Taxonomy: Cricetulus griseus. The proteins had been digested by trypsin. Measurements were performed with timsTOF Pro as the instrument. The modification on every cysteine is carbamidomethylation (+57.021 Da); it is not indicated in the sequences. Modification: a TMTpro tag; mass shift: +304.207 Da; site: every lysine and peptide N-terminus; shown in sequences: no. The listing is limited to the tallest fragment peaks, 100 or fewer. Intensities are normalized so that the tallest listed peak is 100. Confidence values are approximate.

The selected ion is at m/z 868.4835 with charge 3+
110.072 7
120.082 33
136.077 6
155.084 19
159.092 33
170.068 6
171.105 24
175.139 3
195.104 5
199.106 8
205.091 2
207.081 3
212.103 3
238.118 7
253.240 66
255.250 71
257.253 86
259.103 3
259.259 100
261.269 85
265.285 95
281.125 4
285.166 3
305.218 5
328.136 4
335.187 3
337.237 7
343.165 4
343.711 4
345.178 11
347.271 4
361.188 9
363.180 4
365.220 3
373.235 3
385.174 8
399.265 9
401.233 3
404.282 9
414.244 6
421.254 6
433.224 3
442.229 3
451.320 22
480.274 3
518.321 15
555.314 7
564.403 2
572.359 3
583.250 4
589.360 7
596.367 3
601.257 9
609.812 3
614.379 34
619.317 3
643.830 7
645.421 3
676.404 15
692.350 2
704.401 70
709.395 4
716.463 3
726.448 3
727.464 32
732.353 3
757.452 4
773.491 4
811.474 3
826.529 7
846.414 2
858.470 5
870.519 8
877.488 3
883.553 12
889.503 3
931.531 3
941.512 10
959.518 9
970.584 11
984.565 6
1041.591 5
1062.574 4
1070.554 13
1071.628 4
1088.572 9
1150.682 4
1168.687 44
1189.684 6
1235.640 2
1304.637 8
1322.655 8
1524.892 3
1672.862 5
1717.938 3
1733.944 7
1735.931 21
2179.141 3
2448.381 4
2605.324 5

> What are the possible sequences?
1. VNWPGTEFSLPTSGVLYK, 99%

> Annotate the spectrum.
120.082 = immonium F | 136.077 = immonium Y | 159.092 = immonium W | 404.282 = b1 | 442.229 = PTSGV internal | 451.320 = y1 | 518.321 = b2 | 555.314 = PTSGVL internal | 596.367 = y2-H2O | 614.379 = y2 | 676.404 = a3 | 704.401 = b3 | 727.464 = y3 | 826.529 = y4 | 858.470 = b5 | 883.553 = y5 | 931.531 = a6 | 941.512 = b6-H2O | 959.518 = b6 | 970.584 = y6 | 1070.554 = b7-H2O | 1071.628 = y7 | 1088.572 = b7 | 1150.682 = y8-H2O | 1168.687 = y8 | 1235.640 = b8 | 1304.637 = b9-H2O | 1322.655 = b9

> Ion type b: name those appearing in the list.
b1, b2, b3, b5, b6, b7, b8 and b9.

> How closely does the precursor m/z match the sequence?
Since the calculated m/z is 868.4837, the error works out to -0.2 ppm.

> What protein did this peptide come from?
Endoplasmic reticulum lectin (H671_1g3626, A0A061IMZ2), residues 45 to 62 (not unique: other genes encoding it, 1).